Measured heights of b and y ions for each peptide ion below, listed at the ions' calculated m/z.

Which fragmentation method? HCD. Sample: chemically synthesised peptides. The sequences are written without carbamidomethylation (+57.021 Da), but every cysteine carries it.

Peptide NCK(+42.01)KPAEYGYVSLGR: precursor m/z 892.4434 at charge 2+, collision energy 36
picco 1211.605 int. 100 y11
picco 445.186 int. 15 b3
picco 914.473 int. 12 y8
picco 275.081 int. 11 b2
picco 1339.700 int. 11 y12
picco 175.119 int. 7 y1
picco 432.257 int. 6 y4
picco 751.410 int. 6 y7
picco 345.224 int. 5 y3
picco 1114.553 int. 5 y10
picco 1043.516 int. 2 y9
picco 1509.806 int. 2 y13
picco 232.140 int. 1 y2
picco 670.354 int. 1 y12++

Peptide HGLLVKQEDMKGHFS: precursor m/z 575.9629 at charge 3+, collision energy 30
picco 576.298 int. 100 b10++
picco 520.324 int. 12 b5
picco 195.088 int. 7 b2
picco 737.385 int. 7 b13++
picco 794.911 int. 7 y14++
picco 253.118 int. 6 y2
picco 421.256 int. 6 b4
picco 706.334 int. 5 y6
picco 308.172 int. 4 b3
picco 388.742 int. 4 b7++
picco 510.777 int. 4 b9++
picco 648.419 int. 4 b6
picco 950.404 int. 4 y8
picco 453.264 int. 3 b8++
picco 539.735 int. 3 y9++
picco 603.782 int. 3 y10++
picco 821.361 int. 3 y7
picco 447.199 int. 2 y4
picco 653.316 int. 2 y11++
picco 668.856 int. 2 b12++
picco 709.858 int. 2 y12++
picco 766.401 int. 2 y13++
picco 1078.462 int. 2 y9
picco 353.671 int. 1 y6++
picco 390.177 int. 1 y3
picco 640.345 int. 1 b11++

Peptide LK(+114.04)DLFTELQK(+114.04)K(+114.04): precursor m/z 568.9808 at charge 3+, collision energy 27
picco 961.499 int. 100 b7
picco 503.294 int. 94 y2
picco 731.409 int. 73 b5
picco 744.436 int. 62 y4
picco 261.156 int. 51 y1
picco 631.352 int. 47 y3
picco 832.456 int. 39 b6
picco 584.340 int. 29 b4
picco 372.722 int. 25 y4++
picco 873.479 int. 25 y5
picco 796.426 int. 23 y10++
picco 1074.583 int. 19 b8
picco 416.732 int. 16 b6++
picco 481.253 int. 15 b7++
picco 974.527 int. 15 y6
picco 471.256 int. 13 b3
picco 487.767 int. 10 y6++
picco 722.893 int. 9 b10++
picco 356.229 int. 7 b2
picco 437.243 int. 6 y5++
picco 537.795 int. 6 b8++
picco 316.180 int. 4 y3++
picco 366.208 int. 3 b5++
picco 561.301 int. 3 y7++
picco 1202.642 int. 3 b9

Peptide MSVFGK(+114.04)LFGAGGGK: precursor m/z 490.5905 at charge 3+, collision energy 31
picco 593.304 int. 100 y7
picco 446.236 int. 88 y6
picco 706.388 int. 58 y8
picco 576.812 int. 54 y11++
picco 219.080 int. 32 b2
picco 318.177 int. 28 y4
picco 261.156 int. 26 y3
picco 503.277 int. 22 y10++
picco 1005.548 int. 22 y10
picco 474.767 int. 16 y9++
picco 204.134 int. 13 y2
picco 389.214 int. 13 y5
picco 669.862 int. 11 y13++
picco 147.113 int. 8 y1
picco 626.346 int. 8 y12++
picco 1152.616 int. 8 y11
picco 297.156 int. 7 y7++
picco 318.148 int. 7 b3
picco 948.526 int. 7 y9
picco 764.376 int. 6 b6
picco 465.217 int. 4 b4
picco 877.460 int. 4 b7
picco 195.111 int. 1 y5++

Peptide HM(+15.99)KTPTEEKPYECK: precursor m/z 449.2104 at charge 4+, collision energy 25
picco 427.532 int. 100 y10+++
picco 640.795 int. 80 y10++
picco 348.655 int. 50 y5++
picco 592.269 int. 40 y9++
picco 696.302 int. 40 y5
picco 413.197 int. 30 b3
picco 257.626 int. 20 b4++
picco 307.143 int. 20 y2
picco 541.745 int. 20 y8++
picco 549.766 int. 20 b9++
picco 552.925 int. 20 y13+++
picco 285.102 int. 10 b2
picco 461.215 int. 10 y11+++
picco 599.249 int. 10 y4

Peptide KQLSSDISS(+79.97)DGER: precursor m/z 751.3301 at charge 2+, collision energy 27
picco 1245.500 int. 100 y11
picco 361.183 int. 70 y3
picco 659.336 int. 69 b6
picco 1132.415 int. 69 y10
picco 370.245 int. 58 b3
picco 772.420 int. 39 b7
picco 175.119 int. 34 y1
picco 476.210 int. 34 y4
picco 1141.477 int. 34 b10
picco 257.161 int. 31 b2
picco 843.324 int. 31 y7
picco 1045.383 int. 31 y9
picco 730.240 int. 25 y6
picco 457.277 int. 23 b4
picco 1373.558 int. 19 y12
picco 643.208 int. 15 y5
picco 958.351 int. 15 y8

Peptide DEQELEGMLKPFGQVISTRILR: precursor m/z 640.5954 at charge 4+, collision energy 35
picco 693.914 int. 100 y12++
picco 606.026 int. 28 y16+++
picco 686.735 int. 26 y18+++
picco 245.077 int. 24 b2
picco 649.040 int. 22 y17+++
picco 729.749 int. 22 y19+++
picco 757.962 int. 17 y13++
picco 175.119 int. 12 y1
picco 814.504 int. 12 y14++
picco 772.435 int. 10 y20+++
picco 373.135 int. 9 b3
picco 908.535 int. 9 y16++
picco 462.945 int. 8 y12+++
picco 645.388 int. 7 y11++
picco 502.178 int. 6 b4
picco 505.644 int. 6 y13+++
picco 571.854 int. 6 y10++
picco 973.056 int. 6 y17++
picco 1029.598 int. 4 y18++
picco 880.024 int. 3 y15++
picco 543.343 int. 2 y9++
picco 587.019 int. 2 y15+++
picco 479.314 int. 1 y8++
picco 615.262 int. 1 b5

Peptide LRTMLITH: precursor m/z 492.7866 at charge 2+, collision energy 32
picco 156.077 int. 100 y1
picco 615.365 int. 37 b5
picco 728.449 int. 36 b6
picco 257.124 int. 33 y2
picco 829.496 int. 28 b7
picco 502.281 int. 7 b4
picco 270.192 int. 3 b2
picco 370.208 int. 3 y3
picco 415.252 int. 2 b7++
picco 715.381 int. 2 y6
picco 483.293 int. 1 y4

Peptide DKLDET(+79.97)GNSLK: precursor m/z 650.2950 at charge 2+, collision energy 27
picco 1056.461 int. 100 y9
picco 592.782 int. 85 y10++
picco 943.377 int. 72 y8
picco 244.129 int. 66 b2
picco 518.293 int. 45 y5
picco 357.213 int. 44 b3
picco 472.240 int. 30 b4
picco 147.113 int. 28 y1
picco 828.350 int. 17 y7
picco 347.229 int. 15 y3
picco 699.307 int. 15 y6
picco 260.197 int. 12 y2
picco 1153.477 int. 8 b10
picco 1040.393 int. 7 b9
picco 953.361 int. 6 b8
picco 461.272 int. 4 y4
picco 528.734 int. 3 y9++
picco 520.700 int. 2 b9++
picco 782.297 int. 2 b6

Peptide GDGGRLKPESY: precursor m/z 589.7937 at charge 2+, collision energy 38
picco 684.379 int. 100 b7
picco 182.081 int. 48 y1
picco 269.113 int. 39 y2
picco 443.200 int. 29 b5
picco 495.209 int. 27 y4
picco 503.769 int. 24 y9++
picco 173.056 int. 17 b2
picco 391.219 int. 17 b8++
picco 910.474 int. 17 b9
picco 556.284 int. 16 b6
picco 499.257 int. 15 b10++
picco 455.741 int. 14 b9++
picco 1006.532 int. 5 y9
picco 230.077 int. 3 b3
picco 398.156 int. 3 y3
picco 287.099 int. 2 b4
picco 561.283 int. 2 y10++
picco 623.304 int. 2 y5
picco 736.388 int. 2 y6
picco 997.506 int. 2 b10
picco 781.432 int. 1 b8
picco 949.510 int. 1 y8

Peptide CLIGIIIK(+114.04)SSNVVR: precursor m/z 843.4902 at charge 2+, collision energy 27
picco 1129.669 int. 100 y9
picco 1299.774 int. 79 y11
picco 1016.585 int. 60 y8
picco 903.501 int. 53 y7
picco 274.122 int. 52 b2
picco 661.363 int. 43 y6
picco 387.206 int. 39 b3
picco 557.312 int. 37 b5
picco 670.396 int. 35 b6
picco 1412.858 int. 32 y12
picco 444.228 int. 31 b4
picco 706.933 int. 28 y12++
picco 175.119 int. 19 y1
picco 1242.753 int. 14 y10

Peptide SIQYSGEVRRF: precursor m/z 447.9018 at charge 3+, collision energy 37
picco 571.291 int. 100 y9++
picco 507.262 int. 56 y8++
picco 166.086 int. 48 y1
picco 425.730 int. 44 y7++
picco 289.182 int. 25 y4++
picco 201.123 int. 19 b2
picco 850.453 int. 14 y7
picco 382.214 int. 13 y6++
picco 322.187 int. 11 y2
picco 763.421 int. 5 y6
picco 1013.516 int. 4 y8

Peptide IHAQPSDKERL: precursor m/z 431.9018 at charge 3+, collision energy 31
picco 844.452 int. 100 y7
picco 422.730 int. 57 y7++
picco 251.150 int. 46 b2
picco 660.367 int. 42 y5
picco 545.341 int. 39 y4
picco 417.246 int. 32 y3
picco 747.400 int. 25 y6
picco 450.246 int. 17 b4
picco 590.807 int. 15 y10++
picco 288.203 int. 12 y2
picco 322.187 int. 9 b3
picco 273.174 int. 8 y4++
picco 1043.548 int. 8 y9
picco 522.278 int. 7 y9++
picco 972.511 int. 6 y8
picco 374.203 int. 5 y6++
picco 330.687 int. 3 y5++